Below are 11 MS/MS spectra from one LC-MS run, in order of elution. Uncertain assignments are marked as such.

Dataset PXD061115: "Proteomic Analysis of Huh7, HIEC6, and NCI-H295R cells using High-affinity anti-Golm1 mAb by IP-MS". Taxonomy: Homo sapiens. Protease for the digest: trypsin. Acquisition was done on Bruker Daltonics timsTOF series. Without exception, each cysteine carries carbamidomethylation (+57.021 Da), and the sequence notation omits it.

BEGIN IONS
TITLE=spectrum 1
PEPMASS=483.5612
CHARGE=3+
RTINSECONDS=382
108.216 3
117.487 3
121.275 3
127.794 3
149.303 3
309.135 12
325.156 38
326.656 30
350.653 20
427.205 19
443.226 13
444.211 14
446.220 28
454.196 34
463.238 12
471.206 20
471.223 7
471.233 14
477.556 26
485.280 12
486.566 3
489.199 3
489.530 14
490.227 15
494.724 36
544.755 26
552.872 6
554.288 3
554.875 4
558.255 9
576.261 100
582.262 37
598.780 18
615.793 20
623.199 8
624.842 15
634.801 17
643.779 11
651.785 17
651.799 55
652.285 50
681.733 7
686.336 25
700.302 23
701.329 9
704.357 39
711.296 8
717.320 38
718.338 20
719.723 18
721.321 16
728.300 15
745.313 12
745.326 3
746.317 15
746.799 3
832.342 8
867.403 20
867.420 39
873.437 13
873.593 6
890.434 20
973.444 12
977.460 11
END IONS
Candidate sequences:
1) RN[-17.0265]AEQYKDQADK (moderate)
2) RNAEQ[-17.0265]YKDQADK (very weak)
These differ only in where the modification sits.
Assignments, assuming the first:
576.261	y5
704.357	y6
867.420	y7
325.156	b3
454.196	b4
582.262	b5
745.326	b6
873.437	b7
494.724	b8(2+)
651.785	b11(2+)
443.226	y4-H2O
444.211	y4-NH3
558.255	y5-H2O
686.336	y6-H2O
977.460	y8-H2O
728.300	b6-NH3
477.556	precursor-H2O(3+)

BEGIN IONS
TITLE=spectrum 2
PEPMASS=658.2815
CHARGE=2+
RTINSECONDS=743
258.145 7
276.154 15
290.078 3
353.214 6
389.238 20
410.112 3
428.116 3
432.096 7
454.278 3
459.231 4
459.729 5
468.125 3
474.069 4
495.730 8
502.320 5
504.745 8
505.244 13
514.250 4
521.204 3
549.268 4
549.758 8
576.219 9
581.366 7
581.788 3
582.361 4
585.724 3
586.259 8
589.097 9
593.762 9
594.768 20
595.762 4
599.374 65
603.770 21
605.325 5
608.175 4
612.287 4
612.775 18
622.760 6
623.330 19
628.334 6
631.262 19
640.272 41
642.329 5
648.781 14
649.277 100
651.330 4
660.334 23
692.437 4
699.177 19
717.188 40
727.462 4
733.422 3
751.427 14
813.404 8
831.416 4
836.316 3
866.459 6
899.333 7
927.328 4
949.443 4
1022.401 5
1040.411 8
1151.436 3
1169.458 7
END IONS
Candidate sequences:
1) ECCDKPLLEK plus an aluminium ion in place of three protons (+23.958 Da), site not determined (strong)
Assignments:
276.154	y2
389.238	y3
502.320	y4
599.374	y5
727.462	y6
866.459	y7
593.762	y9(2+)
290.078	b2
589.097	b4
717.188	b5
927.328	b7
1040.411	b8
1169.458	b9
258.145	y2-H2O
581.366	y5-H2O
504.745	y8-H2O(2+)
432.096	b3-H2O
699.177	b5-H2O
1022.401	b8-H2O
1151.436	b9-H2O
576.219	b9-H2O(2+)
899.333	a7
649.277	precursor-H2O(2+)
428.116	int(CD[+23.9581]K)

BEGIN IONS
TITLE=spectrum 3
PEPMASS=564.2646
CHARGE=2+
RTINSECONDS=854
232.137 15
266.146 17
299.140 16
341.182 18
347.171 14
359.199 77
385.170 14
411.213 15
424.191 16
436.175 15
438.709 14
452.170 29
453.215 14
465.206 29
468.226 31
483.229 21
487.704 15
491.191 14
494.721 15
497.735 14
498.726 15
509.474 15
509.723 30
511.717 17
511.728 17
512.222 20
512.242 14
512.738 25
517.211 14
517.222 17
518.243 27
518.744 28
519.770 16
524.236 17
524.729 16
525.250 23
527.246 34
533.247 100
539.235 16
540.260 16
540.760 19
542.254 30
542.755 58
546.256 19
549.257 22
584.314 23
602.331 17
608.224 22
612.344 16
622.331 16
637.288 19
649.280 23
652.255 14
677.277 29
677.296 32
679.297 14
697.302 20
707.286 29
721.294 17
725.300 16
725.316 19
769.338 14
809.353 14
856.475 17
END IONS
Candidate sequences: unassigned

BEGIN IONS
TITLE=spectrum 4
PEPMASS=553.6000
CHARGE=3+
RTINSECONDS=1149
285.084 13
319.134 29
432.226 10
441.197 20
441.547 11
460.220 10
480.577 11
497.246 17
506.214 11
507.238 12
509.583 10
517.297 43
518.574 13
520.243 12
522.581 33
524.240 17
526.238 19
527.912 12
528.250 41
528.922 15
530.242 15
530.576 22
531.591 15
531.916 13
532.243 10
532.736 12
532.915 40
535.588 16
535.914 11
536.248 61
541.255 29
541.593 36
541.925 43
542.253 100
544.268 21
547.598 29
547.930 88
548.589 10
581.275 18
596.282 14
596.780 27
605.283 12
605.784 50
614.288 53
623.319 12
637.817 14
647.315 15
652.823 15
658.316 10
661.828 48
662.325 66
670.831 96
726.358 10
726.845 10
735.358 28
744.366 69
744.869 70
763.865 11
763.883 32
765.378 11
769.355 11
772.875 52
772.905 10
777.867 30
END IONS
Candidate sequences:
1) NGFIQSLKDDPSVSK plus an aluminium ion in place of three protons (+23.958 Da), site not determined (weak)
Assignments:
517.297	y5
614.288	y11(2+)
670.831	y12(2+)
744.366	y13(2+)
772.875	y14(2+)
319.134	b3
432.226	b4
647.315	b6
441.197	y8-H2O(2+)
541.255	y10-H2O(2+)
605.283	y11-H2O(2+)
605.784	y11-NH3(2+)
661.828	y12-H2O(2+)
662.325	y12-NH3(2+)
735.358	y13-H2O(2+)
763.883	y14-H2O(2+)
547.598	precursor-H2O(3+)
547.930	precursor-NH3(3+)
744.869	y13(2+) M+1

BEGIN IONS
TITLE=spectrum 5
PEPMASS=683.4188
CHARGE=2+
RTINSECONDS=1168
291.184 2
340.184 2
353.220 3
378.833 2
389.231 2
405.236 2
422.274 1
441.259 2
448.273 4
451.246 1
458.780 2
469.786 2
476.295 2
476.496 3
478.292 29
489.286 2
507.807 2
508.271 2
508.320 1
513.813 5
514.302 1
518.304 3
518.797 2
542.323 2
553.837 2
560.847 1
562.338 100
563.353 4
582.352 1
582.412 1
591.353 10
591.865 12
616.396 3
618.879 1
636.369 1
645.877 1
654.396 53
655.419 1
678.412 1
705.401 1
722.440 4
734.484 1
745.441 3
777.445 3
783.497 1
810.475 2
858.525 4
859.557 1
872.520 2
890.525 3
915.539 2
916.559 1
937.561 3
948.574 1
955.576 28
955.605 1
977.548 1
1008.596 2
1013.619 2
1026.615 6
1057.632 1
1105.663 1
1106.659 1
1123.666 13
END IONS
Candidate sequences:
1) LPPAALLYRPVR (weak)
Assignments:
916.559	y7
563.353	b6

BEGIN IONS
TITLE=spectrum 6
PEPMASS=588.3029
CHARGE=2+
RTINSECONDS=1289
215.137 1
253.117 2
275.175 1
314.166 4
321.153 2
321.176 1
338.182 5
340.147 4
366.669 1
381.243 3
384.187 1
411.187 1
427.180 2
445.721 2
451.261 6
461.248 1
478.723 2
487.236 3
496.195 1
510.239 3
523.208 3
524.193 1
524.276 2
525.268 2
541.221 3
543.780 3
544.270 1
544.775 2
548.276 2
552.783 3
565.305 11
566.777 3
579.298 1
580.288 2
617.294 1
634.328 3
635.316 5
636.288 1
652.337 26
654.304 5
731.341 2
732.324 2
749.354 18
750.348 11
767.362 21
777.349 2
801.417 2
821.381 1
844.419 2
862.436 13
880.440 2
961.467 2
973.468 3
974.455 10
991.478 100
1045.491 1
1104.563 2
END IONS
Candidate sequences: no reliable match

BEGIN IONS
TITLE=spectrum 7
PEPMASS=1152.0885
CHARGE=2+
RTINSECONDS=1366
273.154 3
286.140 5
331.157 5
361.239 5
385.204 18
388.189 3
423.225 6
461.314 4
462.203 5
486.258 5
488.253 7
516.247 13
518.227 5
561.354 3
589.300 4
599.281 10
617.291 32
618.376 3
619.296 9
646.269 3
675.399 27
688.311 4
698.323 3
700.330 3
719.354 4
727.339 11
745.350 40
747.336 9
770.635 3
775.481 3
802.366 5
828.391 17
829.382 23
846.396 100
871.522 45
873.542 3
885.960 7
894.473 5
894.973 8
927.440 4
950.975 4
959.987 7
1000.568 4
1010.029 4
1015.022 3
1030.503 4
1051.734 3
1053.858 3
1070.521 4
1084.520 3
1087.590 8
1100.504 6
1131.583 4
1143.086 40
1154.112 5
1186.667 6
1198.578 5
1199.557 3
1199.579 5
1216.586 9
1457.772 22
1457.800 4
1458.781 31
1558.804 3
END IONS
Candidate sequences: unassigned

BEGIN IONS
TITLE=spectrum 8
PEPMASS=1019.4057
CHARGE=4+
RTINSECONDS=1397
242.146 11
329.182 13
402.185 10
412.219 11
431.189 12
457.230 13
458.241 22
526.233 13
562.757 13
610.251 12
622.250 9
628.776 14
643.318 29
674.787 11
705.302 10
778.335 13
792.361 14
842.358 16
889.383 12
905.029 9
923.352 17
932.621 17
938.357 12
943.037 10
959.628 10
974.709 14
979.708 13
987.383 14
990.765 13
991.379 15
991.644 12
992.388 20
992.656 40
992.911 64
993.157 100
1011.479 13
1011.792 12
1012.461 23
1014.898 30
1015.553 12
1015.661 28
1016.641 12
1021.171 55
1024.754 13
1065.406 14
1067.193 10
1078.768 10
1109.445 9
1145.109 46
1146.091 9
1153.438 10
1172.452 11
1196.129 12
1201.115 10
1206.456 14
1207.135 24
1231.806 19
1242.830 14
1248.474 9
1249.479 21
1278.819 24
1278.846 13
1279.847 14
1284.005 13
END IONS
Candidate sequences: no reliable match

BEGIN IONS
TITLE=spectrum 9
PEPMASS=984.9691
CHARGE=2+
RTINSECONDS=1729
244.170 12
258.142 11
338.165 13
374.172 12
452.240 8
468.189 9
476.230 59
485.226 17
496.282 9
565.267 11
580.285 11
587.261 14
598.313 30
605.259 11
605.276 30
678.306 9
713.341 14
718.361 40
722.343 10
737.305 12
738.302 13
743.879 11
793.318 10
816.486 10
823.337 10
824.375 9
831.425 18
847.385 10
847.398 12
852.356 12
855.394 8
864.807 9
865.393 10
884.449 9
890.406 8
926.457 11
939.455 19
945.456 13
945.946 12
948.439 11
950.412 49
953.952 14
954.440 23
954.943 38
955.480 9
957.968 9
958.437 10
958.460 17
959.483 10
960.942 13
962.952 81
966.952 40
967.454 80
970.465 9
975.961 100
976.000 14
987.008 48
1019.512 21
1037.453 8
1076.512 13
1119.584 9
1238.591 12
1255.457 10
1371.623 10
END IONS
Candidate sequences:
1) LQNELDNVSTLLEEAEK, carrying an aluminium ion in place of three protons (+23.958 Da) at an undetermined site (strong)
Assignments:
476.230	y4
605.276	y5
718.361	y6
1019.512	y9
1371.623	y12
485.226	b4
598.313	b5
737.305	b6
950.412	b8
1037.453	b9
258.142	y2-H2O
587.261	y5-H2O
855.394	y15-H2O(2+)
975.961	precursor-H2O(2+)

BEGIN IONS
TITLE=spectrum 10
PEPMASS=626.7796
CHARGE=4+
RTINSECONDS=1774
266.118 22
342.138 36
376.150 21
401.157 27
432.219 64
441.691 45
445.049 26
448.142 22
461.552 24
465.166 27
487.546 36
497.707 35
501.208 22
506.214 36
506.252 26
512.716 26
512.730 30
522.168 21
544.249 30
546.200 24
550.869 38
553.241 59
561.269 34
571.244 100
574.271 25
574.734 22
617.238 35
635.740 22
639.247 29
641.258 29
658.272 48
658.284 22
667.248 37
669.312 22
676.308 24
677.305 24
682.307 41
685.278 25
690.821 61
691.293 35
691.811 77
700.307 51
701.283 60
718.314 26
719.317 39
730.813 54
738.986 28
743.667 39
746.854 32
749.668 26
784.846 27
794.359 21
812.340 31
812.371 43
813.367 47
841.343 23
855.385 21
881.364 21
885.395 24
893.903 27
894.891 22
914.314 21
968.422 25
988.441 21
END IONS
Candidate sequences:
1) EQQNAFYEILNMPNLNEEQR and an aluminium ion in place of three protons (+23.958 Da), position not fixed by the fragments (weak)
Assignments:
432.219	y3
812.371	y13(2+)
893.903	y14(2+)
571.244	b5
718.314	b6
658.284	y5-NH3
553.241	b5-H2O
700.307	b6-H2O
701.283	b6-NH3

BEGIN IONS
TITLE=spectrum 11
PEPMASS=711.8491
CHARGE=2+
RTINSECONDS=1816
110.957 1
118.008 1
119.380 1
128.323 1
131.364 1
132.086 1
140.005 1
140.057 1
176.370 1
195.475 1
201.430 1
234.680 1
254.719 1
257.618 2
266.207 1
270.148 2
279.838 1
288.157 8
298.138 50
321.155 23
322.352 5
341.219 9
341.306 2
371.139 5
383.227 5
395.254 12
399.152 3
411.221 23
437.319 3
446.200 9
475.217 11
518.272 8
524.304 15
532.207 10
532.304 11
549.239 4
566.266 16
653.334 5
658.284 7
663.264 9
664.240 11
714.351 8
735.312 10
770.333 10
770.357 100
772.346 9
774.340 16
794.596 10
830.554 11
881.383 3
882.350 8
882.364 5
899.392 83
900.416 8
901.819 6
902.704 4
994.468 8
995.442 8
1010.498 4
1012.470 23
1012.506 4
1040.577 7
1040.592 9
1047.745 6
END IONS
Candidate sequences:
1) SD[-18.0106]LLLEGFNNYR (very weak)
2) S[-18.0106]DLLLEGFNNYR (very weak)
These differ only in where the modification sits.
Assignments, assuming the first:
566.266	y4
770.357	y6
899.392	y7
1012.470	y8
298.138	b3
411.221	b4
524.304	b5
321.155	y2-NH3
549.239	y4-NH3
881.383	y7-H2O
882.364	y7-NH3
994.468	y8-H2O
995.442	y8-NH3
270.148	a3
383.227	a4